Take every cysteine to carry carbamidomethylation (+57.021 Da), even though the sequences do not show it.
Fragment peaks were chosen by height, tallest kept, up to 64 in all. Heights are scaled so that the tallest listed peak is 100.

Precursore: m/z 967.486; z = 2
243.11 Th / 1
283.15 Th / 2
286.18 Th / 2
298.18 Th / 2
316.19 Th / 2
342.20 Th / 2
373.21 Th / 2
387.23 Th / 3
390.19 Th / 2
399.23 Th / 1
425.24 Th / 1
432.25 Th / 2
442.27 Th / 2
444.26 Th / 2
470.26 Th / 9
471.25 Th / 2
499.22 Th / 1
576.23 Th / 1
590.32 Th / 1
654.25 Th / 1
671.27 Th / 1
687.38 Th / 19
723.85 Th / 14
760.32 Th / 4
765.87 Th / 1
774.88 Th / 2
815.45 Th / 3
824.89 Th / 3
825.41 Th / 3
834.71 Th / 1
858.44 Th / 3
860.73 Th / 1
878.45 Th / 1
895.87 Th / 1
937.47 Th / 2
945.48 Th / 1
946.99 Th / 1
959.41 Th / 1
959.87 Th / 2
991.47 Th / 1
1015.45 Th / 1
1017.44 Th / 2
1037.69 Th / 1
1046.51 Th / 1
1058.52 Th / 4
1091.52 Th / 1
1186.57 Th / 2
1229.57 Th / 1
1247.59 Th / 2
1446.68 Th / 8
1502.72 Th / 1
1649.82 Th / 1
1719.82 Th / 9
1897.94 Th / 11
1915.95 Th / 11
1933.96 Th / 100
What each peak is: y4 at 432.25, y6 +GT at 590.32, y7 +P at 687.38, y8 +Q at 815.45, y10 +DQ at 1058.52, y11 +Q at 1186.57, y13 +PY at 1446.68, y13(2+) at 723.85, y15(2+) +TT at 824.89, y16 +A at 1719.82, b3 +TIA at 286.18, b4 +T at 387.23, b9 at 991.47, b11 +QQ at 1247.59, b14 +PGT at 1502.72, y14-NH3(2+) at 765.87, b5-H2O at 470.26, b8-H2O at 858.44, b11-H2O at 1229.57, prec at 1933.96, internal PYQDQQ at 760.32
Leading candidate: TIATTPYQDQQPGTSGLR
Confidence: near certain, 99%
Alternative assignments: nothing close
PTMs: none | Formula: C82H132N24O30 | Theoretical neutral mass: 1932.9541 Da | Backbone bonds with an ion: 11 of 17 | Protein: phosphoglucomutase (alpha-D-glucose-1,6-bisphosphate-dependent) (pgm, Q57FV8) | Residues: 5-22 | Observed mass: 1932.957 Da | Stretches of unproven order: T1-I2, P6-Y7, G13-T14, S15-R18

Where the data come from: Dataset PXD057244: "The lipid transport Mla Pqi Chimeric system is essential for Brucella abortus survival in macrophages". The sample material stems from Brucella abortus. Sample details: material: cell lysate; extract: Strep-tag affinity pull-down of MpcA (MagStrep XT beads). Digestion: trypsin. Data were collected on timsTOF Pro.